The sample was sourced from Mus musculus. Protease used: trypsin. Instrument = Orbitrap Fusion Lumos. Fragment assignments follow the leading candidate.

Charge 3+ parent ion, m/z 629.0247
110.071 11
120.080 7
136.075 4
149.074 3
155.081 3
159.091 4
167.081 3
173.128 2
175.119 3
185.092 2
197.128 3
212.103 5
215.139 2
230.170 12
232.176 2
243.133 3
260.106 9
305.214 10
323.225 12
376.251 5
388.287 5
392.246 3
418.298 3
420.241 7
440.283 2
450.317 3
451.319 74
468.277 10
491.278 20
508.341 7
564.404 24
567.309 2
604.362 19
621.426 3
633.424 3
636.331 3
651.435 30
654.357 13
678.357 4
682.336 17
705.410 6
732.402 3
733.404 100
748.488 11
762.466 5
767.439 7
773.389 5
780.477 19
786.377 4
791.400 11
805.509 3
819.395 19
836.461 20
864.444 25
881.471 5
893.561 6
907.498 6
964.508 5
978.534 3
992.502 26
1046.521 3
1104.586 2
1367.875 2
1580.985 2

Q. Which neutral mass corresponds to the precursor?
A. 1884.052 Da, calculated as (m/z − 1.00728) × 3.

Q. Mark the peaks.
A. 451.319 y1, 564.404 y2, 651.435 y3, 780.477 y4, 893.561 y5, 376.251 b1, 491.278 b2, 604.362 b3, 733.404 b4, 864.444 b5, 992.502 b6, 633.424 y3-H2O, 762.466 y4-H2O, 705.410 a4, 964.508 a6, 215.139 int(LE-CO), 243.133 int(LE), 260.106 int(MQ), 305.214 whole tag

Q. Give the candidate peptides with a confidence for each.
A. {"[TMTpro]-ADLEMQIESLK[TMTpro]": "99%"}

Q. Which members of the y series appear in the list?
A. y1, y2, y3, y4 and y5.

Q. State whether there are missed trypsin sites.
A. No.

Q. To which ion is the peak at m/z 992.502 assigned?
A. m/z 992.502, ion b6, the first 6 residues (ADLEMQ), charge 1+.